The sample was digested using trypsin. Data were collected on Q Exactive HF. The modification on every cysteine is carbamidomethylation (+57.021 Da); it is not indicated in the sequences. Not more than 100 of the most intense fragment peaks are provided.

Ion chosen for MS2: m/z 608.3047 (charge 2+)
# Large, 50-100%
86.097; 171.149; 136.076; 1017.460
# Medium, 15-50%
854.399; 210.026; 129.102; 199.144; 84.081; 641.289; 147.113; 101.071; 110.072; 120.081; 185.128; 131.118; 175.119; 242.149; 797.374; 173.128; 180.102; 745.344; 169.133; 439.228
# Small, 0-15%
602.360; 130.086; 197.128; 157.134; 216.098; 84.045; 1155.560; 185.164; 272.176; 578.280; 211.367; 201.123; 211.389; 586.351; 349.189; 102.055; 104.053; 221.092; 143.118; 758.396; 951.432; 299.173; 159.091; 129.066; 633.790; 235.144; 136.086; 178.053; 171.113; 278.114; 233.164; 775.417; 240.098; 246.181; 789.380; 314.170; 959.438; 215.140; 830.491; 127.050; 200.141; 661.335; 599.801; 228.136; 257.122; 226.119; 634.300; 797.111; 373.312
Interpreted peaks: 175.119 -> y1 +R | 439.228 -> y3 +TY | 641.289 -> y5 +SD | 797.374 -> y7 +GV | 854.399 -> y8 +G | 1017.460 -> y9 +Y | 199.144 -> b2 +VV | 171.149 -> a2 | 278.114 -> internal-YGG | 136.076 -> immonium Y
Best hit: VVYGGVSDTYR [confident]
PTMs: none | Molecular formula: C54H82N14O18 | Monoisotopic mass: 1214.5932 Da | Error: +1.4 ppm | Matched intensity: 34% | Backbone bonds with an ion: 6 of 10 | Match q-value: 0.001 | Neutral mass: 1214.595 Da | Residues the ladder does not order: G5-V6, S7-D8, T9-Y10